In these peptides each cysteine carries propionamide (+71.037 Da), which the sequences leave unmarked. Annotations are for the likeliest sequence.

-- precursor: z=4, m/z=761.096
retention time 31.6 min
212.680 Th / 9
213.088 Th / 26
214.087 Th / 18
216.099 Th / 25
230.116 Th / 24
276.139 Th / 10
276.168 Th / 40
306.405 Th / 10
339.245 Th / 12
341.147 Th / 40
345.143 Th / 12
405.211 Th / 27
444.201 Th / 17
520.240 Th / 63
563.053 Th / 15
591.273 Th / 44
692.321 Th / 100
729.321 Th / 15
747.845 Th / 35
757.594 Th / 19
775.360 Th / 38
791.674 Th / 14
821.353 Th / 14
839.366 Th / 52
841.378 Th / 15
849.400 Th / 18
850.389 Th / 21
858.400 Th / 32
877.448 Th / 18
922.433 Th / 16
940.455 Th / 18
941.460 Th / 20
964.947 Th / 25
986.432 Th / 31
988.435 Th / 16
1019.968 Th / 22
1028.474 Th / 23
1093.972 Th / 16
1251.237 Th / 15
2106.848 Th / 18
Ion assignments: 276.168 y2 +TR, 405.211 y3 +E, 520.240 y4 +D, 591.273 y5 +A, 692.321 y6 +T, 839.366 y7 +M[Oxidation], 986.432 y8 +F, 216.099 b2 +SQ, 345.143 b3 +E, 841.378 b7, 940.455 b8 +V, 858.400 b15^2, 1028.474 b18^2 +PDQ, 775.360 y7-CH4SO, 821.353 y7-H2O, 922.433 b8-H2O, 849.400 b15-H2O^2, 1019.968 b18-NH3^2, 213.088 internal PD, 341.147 internal PDQ, 941.460 b8 M+1
Suggested sequence: SQEM[Oxidation]VHLVNKESSETPDQFM[Oxidation]TADETR - 90%
PTMs: oxidation on M4 and oxidation on M20
Monoisotopic mass: 3040.3390 Da
Cleavages seen: 12 of 25
Organism: Homo sapiens
Order not fixed by the main ion series: S1-Q2, M4-L7, N9-T15, P16-Q18, T25-R26

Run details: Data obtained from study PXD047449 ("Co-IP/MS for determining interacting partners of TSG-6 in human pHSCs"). Taxonomy: Homo sapiens. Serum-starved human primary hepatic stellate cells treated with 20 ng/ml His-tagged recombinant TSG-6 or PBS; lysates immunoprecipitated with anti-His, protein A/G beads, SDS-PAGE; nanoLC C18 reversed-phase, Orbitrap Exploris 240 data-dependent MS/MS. Sample details: material: primary hepatic stellate cells; treatment: recombinant His-tagged TSG-6; time: 2 h; extract: anti-His tag co-immunoprecipitation. The protease here was trypsin. The technique used to fragment the peptides was HCD.